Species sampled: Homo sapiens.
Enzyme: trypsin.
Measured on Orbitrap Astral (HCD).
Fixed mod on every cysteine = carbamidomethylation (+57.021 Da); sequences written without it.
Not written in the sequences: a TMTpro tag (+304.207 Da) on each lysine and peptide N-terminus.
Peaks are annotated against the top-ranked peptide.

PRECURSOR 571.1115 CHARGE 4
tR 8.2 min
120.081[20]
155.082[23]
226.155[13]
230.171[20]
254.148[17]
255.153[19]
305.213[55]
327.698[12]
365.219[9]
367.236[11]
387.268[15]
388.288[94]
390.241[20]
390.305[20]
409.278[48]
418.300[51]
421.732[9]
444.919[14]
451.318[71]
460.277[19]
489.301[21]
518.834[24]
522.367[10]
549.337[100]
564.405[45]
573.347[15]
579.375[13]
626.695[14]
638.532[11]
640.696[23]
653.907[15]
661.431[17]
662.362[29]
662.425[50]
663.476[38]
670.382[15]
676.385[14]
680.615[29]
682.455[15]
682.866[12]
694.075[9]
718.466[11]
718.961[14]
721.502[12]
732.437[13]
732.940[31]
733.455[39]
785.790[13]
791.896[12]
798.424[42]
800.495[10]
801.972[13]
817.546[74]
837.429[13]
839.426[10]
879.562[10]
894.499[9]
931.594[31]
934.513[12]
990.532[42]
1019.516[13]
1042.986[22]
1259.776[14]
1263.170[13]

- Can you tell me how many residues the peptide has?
  Residues: 13.

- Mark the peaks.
  451.318 = y1; 564.405 = y2; 663.476 = y3; 817.546 = y5; 409.278 = y5^2; 682.455 = y7^2; 418.300 = b1; 549.337 = b2; 662.425 = b3; 733.455 = b4; 732.940 = b8^2; 390.305 = a1; 254.148 = internal PGV; 367.236 = internal PGVL; 732.437 = internal NANK; 305.213 = whole tag

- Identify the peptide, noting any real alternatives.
  IMIANANKPGVLK
Reliability: 0.99

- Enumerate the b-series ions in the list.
  b1, b2, b3, b4 and b8.

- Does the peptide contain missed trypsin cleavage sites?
  There are none.